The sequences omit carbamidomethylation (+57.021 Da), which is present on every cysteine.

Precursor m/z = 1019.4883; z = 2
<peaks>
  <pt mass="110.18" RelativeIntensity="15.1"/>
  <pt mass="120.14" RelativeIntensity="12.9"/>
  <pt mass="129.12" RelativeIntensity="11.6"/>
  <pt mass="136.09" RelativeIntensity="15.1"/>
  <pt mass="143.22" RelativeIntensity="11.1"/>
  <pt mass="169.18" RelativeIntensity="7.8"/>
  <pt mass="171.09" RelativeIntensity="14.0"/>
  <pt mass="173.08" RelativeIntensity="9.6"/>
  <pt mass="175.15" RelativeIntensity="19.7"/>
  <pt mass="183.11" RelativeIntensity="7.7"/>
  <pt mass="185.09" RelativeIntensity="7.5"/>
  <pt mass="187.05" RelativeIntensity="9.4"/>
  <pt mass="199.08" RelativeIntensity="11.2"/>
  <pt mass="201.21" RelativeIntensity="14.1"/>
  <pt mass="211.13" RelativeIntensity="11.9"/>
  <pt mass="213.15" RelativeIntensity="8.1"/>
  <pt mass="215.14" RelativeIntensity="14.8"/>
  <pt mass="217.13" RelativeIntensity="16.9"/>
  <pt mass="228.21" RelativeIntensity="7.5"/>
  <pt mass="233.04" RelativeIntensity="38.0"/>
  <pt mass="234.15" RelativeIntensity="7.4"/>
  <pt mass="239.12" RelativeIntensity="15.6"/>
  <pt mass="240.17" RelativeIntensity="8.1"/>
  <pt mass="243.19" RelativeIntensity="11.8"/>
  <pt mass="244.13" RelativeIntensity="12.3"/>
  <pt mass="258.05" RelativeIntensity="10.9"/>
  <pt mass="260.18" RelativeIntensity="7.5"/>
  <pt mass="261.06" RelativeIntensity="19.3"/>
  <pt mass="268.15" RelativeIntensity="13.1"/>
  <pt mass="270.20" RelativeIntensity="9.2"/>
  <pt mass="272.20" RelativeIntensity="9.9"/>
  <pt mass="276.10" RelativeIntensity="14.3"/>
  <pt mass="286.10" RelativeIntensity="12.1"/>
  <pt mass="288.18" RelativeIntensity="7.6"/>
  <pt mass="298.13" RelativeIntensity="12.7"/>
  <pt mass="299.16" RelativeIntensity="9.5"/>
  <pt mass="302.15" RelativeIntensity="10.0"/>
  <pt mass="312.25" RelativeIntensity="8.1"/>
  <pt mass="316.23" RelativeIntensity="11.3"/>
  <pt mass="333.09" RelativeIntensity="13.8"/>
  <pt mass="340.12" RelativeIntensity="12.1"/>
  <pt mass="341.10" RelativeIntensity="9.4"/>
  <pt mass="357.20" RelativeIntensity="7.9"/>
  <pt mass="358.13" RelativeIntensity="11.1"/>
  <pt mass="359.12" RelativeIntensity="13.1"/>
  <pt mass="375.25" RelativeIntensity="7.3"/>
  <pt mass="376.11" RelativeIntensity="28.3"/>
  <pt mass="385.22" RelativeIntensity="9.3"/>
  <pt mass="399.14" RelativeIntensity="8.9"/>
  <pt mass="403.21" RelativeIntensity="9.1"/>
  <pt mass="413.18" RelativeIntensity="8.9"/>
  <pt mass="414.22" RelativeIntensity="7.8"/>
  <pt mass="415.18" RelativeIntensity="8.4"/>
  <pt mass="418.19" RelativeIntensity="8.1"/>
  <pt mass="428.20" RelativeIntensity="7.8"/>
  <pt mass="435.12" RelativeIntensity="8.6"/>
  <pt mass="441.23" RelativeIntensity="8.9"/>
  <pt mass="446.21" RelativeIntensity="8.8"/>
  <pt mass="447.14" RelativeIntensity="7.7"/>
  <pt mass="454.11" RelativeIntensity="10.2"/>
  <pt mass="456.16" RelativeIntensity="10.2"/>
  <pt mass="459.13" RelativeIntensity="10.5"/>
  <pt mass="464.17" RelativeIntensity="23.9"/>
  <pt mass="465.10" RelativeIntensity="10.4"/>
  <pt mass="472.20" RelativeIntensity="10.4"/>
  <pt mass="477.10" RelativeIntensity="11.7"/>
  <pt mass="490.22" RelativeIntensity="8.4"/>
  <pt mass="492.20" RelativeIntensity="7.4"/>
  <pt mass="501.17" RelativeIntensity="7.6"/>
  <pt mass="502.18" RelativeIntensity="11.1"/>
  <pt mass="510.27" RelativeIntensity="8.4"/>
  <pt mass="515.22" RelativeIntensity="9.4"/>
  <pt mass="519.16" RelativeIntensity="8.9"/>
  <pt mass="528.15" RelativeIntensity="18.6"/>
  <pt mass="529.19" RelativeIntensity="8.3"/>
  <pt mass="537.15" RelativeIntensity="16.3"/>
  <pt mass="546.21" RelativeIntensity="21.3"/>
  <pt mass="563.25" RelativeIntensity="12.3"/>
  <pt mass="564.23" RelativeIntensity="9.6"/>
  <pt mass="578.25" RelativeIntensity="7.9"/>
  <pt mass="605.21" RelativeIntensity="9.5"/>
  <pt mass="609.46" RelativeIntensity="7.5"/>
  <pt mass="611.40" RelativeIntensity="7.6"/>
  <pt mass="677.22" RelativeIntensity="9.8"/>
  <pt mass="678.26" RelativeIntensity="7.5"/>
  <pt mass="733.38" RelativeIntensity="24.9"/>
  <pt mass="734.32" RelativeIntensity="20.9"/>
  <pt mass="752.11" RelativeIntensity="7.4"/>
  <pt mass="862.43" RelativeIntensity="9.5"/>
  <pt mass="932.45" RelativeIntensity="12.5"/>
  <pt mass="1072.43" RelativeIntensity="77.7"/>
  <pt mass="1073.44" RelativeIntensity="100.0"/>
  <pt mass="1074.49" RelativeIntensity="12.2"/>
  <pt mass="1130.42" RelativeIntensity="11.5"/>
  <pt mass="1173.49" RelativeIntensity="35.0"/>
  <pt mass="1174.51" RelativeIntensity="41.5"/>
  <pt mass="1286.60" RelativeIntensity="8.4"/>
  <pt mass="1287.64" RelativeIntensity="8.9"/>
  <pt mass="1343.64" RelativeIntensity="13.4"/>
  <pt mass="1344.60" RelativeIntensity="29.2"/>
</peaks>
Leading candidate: no reliable match
Observed mass: 2036.962 Da

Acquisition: The sample is from Salmonella phage SPN3US. Conditions of this sample: material: cells; medium: M9CA medium with glucose. Cleavage enzyme: trypsin. Instrument of acquisition: Orbitrap Fusion Lumos. Expect fragment mass errors of up to 0.5 m/z.